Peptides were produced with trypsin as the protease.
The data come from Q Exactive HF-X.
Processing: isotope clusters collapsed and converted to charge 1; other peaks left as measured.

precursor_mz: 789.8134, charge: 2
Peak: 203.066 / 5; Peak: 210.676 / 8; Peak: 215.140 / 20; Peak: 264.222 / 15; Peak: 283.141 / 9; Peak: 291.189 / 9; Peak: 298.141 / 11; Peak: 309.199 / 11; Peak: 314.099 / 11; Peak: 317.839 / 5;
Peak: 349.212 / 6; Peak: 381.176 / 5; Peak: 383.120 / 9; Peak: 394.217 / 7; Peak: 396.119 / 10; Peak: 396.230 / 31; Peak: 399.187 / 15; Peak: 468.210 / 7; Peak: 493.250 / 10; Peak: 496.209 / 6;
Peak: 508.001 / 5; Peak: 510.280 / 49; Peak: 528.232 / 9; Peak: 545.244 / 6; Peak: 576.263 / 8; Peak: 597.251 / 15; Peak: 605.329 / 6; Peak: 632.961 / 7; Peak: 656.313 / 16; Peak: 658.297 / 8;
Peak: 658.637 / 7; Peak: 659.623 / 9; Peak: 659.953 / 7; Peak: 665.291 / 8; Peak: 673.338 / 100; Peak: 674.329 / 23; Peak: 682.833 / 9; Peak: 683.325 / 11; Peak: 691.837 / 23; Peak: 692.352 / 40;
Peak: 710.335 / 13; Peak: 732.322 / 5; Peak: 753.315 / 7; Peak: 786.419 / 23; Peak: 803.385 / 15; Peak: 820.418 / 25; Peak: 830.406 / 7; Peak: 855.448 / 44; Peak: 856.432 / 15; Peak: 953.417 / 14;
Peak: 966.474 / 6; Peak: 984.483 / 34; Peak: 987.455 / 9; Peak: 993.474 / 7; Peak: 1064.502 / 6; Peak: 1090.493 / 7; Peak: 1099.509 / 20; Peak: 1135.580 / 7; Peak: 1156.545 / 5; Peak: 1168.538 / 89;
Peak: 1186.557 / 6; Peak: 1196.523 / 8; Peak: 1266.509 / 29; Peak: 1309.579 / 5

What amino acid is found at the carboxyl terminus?
Arginine (R)

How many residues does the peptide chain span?
Residues: 12.

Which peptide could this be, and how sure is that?
TLS(ph)DES(ph)IYNSQR(+6)
Confidence in the match: good, 95%

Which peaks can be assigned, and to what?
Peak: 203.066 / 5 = none; Peak: 210.676 / 8 = none; Peak: 215.140 / 20 = b2; Peak: 264.222 / 15 = none; Peak: 283.141 / 9 = none; Peak: 291.189 / 9 = y2-H2O; Peak: 298.141 / 11 = none; Peak: 309.199 / 11 = y2; Peak: 314.099 / 11 = none; Peak: 317.839 / 5 = none;
Peak: 349.212 / 6 = none; Peak: 381.176 / 5 = none; Peak: 383.120 / 9 = none; Peak: 394.217 / 7 = none; Peak: 396.119 / 10 = int. LS(ph)D; Peak: 396.230 / 31 = y3; Peak: 399.187 / 15 = b4-H3PO4; Peak: 468.210 / 7 = y7-H2O 2+; Peak: 493.250 / 10 = y4-NH3; Peak: 496.209 / 6 = none;
Peak: 508.001 / 5 = none; Peak: 510.280 / 49 = none; Peak: 528.232 / 9 = b5-H3PO4; Peak: 545.244 / 6 = none; Peak: 576.263 / 8 = none; Peak: 597.251 / 15 = none; Peak: 605.329 / 6 = none; Peak: 632.961 / 7 = none; Peak: 656.313 / 16 = y5-NH3; Peak: 658.297 / 8 = none;
Peak: 658.637 / 7 = none; Peak: 659.623 / 9 = none; Peak: 659.953 / 7 = none; Peak: 665.291 / 8 = none; Peak: 673.338 / 100 = y5; Peak: 674.329 / 23 = none; Peak: 682.833 / 9 = none; Peak: 683.325 / 11 = none; Peak: 691.837 / 23 = none; Peak: 692.352 / 40 = none;
Peak: 710.335 / 13 = none; Peak: 732.322 / 5 = none; Peak: 753.315 / 7 = none; Peak: 786.419 / 23 = y6; Peak: 803.385 / 15 = none; Peak: 820.418 / 25 = none; Peak: 830.406 / 7 = none; Peak: 855.448 / 44 = y7-H3PO4; Peak: 856.432 / 15 = none; Peak: 953.417 / 14 = y7;
Peak: 966.474 / 6 = none; Peak: 984.483 / 34 = y8-H3PO4; Peak: 987.455 / 9 = none; Peak: 993.474 / 7 = none; Peak: 1064.502 / 6 = none; Peak: 1090.493 / 7 = none; Peak: 1099.509 / 20 = y9-H3PO4; Peak: 1135.580 / 7 = none; Peak: 1156.545 / 5 = none; Peak: 1168.538 / 89 = none;
Peak: 1186.557 / 6 = none; Peak: 1196.523 / 8 = none; Peak: 1266.509 / 29 = y10-H3PO4; Peak: 1309.579 / 5 = none